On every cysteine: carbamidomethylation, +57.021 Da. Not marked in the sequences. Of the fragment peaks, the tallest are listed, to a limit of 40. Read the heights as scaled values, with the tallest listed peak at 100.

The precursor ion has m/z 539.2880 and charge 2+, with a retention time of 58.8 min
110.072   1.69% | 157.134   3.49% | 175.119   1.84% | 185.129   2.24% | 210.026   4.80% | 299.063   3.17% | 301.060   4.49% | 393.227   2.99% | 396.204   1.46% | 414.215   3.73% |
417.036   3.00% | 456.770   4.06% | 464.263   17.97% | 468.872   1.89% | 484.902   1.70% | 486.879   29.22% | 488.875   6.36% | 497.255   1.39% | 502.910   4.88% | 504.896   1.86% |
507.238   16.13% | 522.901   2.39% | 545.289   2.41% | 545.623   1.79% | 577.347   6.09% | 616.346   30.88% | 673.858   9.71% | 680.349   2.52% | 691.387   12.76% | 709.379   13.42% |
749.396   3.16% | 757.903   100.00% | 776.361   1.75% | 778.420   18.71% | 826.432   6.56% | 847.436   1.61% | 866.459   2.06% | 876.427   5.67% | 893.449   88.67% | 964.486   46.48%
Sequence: LADSNIAAFR
P(correct): 99%
Other candidates: nothing close
Precursor mass error: -0.0 ppm; Matched intensity: 44%; Bonds covered: 8 of 9; Source protein: Uncharacterized protein (CHLRE_09g405500v5, A0A2K3DF70); Protein's organism: Chlamydomonas reinhardtii
Assigned peaks: a2 (157.134), y1 (175.119), b2 (185.129), y3 (393.227), y4 (464.263), y5 (577.347), y6 (691.387), y7 (778.420), y8-NH3 (876.427), y8 (893.449), y9 (964.486)

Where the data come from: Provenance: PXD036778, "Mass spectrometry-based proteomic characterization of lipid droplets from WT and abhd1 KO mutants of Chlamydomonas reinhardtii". Sample: Chlamydomonas reinhardtii. Recorded for this sample: material: isolated lipid droplets; treatment: nitrogen starvation; genotype: abhd1-2 knockout. The proteins had been digested by trypsin. Data were collected on Q Exactive HF.